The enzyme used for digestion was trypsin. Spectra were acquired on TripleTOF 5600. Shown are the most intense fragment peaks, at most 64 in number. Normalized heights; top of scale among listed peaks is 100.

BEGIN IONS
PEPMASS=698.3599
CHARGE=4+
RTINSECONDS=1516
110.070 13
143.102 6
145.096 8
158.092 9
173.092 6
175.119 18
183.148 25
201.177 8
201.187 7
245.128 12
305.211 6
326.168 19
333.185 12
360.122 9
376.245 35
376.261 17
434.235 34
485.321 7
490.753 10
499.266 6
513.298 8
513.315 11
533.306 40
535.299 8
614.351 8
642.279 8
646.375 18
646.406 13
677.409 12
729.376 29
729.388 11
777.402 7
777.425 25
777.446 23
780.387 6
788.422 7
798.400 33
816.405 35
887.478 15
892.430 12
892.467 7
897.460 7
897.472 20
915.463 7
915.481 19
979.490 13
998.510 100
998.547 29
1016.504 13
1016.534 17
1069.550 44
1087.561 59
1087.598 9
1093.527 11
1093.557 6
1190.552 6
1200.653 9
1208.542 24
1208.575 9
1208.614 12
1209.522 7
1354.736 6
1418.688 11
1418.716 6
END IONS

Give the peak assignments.
175.12 -> y1, 333.19 -> y3, 434.24 -> y4, 533.31 -> y5, 777.43 -> y7, 892.47 -> y8, 979.49 -> y9, 1093.53 -> y10, 1208.54 -> y11, 1418.69 -> y13, 376.25 -> b1, 513.32 -> b2, 614.35 -> b3, 729.39 -> b4, 816.41 -> b5, 915.48 -> b6, 1016.53 -> b7, 1087.56 -> b8, 1200.65 -> b9, 158.09 -> y1-NH3, 245.13 -> y2-NH3, 1190.55 -> y11-H2O, 798.40 -> b5-H2O, 897.47 -> b6-H2O, 998.51 -> b7-H2O, 1069.55 -> b8-H2O, 1354.74 -> b11-H2O, 485.32 -> a2, 788.42 -> a5, 145.10 -> int TA-CO, 173.09 -> int TA, 326.17 -> int PID, 110.07 -> H immonium, 305.21 -> whole tag

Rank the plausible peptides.
1. (itraq8)-AHTDSVTAIATPIDNSDMIVTASR [0.99]